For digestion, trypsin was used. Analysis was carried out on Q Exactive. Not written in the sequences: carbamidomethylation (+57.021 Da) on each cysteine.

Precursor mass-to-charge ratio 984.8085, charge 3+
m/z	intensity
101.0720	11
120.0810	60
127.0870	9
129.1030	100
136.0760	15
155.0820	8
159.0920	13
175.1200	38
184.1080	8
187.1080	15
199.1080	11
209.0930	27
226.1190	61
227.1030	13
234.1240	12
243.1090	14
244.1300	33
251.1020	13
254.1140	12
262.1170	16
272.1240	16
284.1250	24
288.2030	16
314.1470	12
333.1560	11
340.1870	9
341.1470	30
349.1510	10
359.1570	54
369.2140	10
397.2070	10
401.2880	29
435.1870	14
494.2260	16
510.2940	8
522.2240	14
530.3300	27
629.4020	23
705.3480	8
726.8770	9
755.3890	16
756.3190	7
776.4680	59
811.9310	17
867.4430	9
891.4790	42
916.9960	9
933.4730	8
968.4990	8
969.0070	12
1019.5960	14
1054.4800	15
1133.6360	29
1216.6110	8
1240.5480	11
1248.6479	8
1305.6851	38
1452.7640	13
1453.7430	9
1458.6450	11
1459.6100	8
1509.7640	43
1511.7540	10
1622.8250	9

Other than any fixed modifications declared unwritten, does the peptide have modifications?
Nope.

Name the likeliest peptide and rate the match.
{"DKDYSFNFANQLGFGDNKDFVELLR": 0.99}

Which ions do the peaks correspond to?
[(226.1190, "b2-H2O+"), (120.0810, "immonium F"), (776.4680, "y6+"), (359.1570, "b3+"), (1509.7640, "y13+"), (891.4790, "y7+"), (1305.6851, "y11+"), (175.1200, "y1+"), (244.1300, "b2+"), (341.1470, "b3-H2O+"), (1133.6360, "y9+"), (401.2880, "y3+"), (530.3300, "y4+"), (629.4020, "y5+"), (811.9310, "y14++"), (288.2030, "y2+"), (755.3890, "y13++"), (262.1170, "internal FN"), (494.2260, "a4+"), (136.0760, "immonium Y"), (1019.5960, "y8+"), (522.2240, "b4+"), (243.1090, "internal NQ"), (1452.7640, "y12+"), (251.1020, "internal YS"), (227.1030, "b2-NH3+"), (969.0070, "y17++ 13C"), (234.1240, "internal FN-CO"), (314.1470, "internal ANQ"), (101.0720, "immonium Q"), (333.1560, "internal NFA"), (349.1510, "internal SFN"), (726.8770, "y12++"), (867.4430, "y15-NH3++"), (1622.8250, "y14+"), (968.4990, "y17++"), (510.2940, "y8++"), (1248.6479, "y10+"), (756.3190, "b6+")]

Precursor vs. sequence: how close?
-1.8 ppm, based on a calculated m/z of 984.8103.

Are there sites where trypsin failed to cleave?
Yes, 2; the enzyme did not cut after K2 and K18.

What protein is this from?
Citrate synthase, mitochondrial (cit-1, P34085), residues 237 to 261.